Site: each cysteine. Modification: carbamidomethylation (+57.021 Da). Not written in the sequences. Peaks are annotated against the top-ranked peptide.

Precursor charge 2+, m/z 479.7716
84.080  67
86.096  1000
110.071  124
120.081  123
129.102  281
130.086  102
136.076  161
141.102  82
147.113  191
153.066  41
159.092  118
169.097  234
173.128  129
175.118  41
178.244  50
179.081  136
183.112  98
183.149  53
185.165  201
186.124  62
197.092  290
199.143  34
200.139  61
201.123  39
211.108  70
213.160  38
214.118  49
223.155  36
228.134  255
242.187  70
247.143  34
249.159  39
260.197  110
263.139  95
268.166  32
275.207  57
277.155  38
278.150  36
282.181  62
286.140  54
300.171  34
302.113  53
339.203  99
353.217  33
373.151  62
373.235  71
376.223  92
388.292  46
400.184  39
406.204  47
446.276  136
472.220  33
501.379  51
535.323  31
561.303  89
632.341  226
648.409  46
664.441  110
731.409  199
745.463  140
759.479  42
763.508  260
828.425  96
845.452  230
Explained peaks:
- 147.113: y1 +K
- 260.197: y2 +L
- 446.276: y3 +W
- 561.303: y4 +D
- 632.341: y5 +A
- 731.409: y6 +V
- 845.452: y7 +N
- 228.134: b2 +IN
- 129.102: y1-H2O
- 130.086: y1-NH3
- 242.187: y2-H2O
- 828.425: y7-NH3
- 211.108: b2-NH3
- 200.139: a2
- 186.124: internal-NV-CO
- 214.118: internal-NV
- 286.140: internal-VAD
- 300.171: internal-WL
- 302.113: internal-DW
- 373.151: internal-ADW
- 400.184: internal-NVAD
- 472.220: internal-VADW
- 84.080: immonium K-NH3
- 86.096: immonium L/I
- 159.092: immonium W
Peptide: INVADWLK
Assignment confidence: very strong, 99%
Alternative assignments: none found
Calculated mass: 957.5284 Da
Mass error: +0.3 ppm
Backbone bonds with an ion: 7 of 7
From protein: Elongation factor Ts (tsf, A0AAD1BI84)
Location: 312-319
Organism: Prevotella intermedia
Precursor neutral mass: 957.529 Da

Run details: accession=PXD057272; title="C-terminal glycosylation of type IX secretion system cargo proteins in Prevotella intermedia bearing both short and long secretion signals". The sample is from Prevotella intermedia ATCC 25611 = DSM 20706. Recorded for this sample: strain: ATCC 25611; medium: brain-heart infusion and tryptic soy broth with hemin, vitamin K and cysteine; time: 24 h growth. Peptides were generated by digestion with trypsin. The instrument in this experiment was Orbitrap Fusion Lumos.